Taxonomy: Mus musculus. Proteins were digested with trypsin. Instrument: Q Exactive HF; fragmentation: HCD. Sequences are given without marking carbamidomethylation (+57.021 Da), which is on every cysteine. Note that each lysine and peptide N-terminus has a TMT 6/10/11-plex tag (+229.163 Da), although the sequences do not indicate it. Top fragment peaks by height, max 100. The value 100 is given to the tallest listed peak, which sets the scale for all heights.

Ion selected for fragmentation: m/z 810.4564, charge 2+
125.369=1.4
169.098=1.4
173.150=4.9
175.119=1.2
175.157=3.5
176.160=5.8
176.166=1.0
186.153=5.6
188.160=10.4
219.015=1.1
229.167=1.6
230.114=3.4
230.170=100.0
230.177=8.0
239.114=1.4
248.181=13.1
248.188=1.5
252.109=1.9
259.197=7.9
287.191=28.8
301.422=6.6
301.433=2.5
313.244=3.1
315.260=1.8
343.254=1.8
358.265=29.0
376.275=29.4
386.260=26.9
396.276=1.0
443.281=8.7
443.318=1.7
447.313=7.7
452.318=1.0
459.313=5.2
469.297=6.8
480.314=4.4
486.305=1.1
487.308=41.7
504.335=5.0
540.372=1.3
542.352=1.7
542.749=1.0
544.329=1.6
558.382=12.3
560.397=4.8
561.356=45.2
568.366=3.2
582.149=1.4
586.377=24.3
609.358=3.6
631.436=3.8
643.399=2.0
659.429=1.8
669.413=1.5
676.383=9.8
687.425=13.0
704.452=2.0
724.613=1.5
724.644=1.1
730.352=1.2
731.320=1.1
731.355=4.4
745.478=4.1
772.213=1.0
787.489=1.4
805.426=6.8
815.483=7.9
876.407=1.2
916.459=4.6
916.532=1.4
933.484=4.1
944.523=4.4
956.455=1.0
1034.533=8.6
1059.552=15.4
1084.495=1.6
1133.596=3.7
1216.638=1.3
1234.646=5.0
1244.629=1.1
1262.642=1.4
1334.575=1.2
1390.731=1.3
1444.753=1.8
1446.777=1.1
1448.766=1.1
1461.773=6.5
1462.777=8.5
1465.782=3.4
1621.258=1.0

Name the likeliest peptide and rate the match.
GVTVTQEDGQK (99%)

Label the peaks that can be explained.
230.114 [internal-TQ], 230.170 [tag ion], 259.197 [a1], 287.191 [b1], 358.265 [a2], 376.275 [y1], 386.260 [b2], 459.313 [a3], 469.297 [b3-H2O], 487.308 [b3], 504.335 [y2], 544.329 [y3-NH3], 558.382 [a4], 561.356 [y3], 568.366 [b4-H2O], 586.377 [b4], 659.429 [a5], 669.413 [b5-H2O], 676.383 [y4], 687.425 [b5], 787.489 [a6], 805.426 [y5], 815.483 [b6], 916.459 [y6-NH3], 916.532 [a7], 933.484 [y6], 944.523 [b7], 1034.533 [y7], 1059.552 [b8], 1133.596 [y8], 1216.638 [y9-H2O], 1234.646 [y9], 1244.629 [b10]

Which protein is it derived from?
Isoform 3 of Nonsense-mediated mRNA decay factor SMG7 (Smg7, Q5RJH6-3), residues 573 to 583.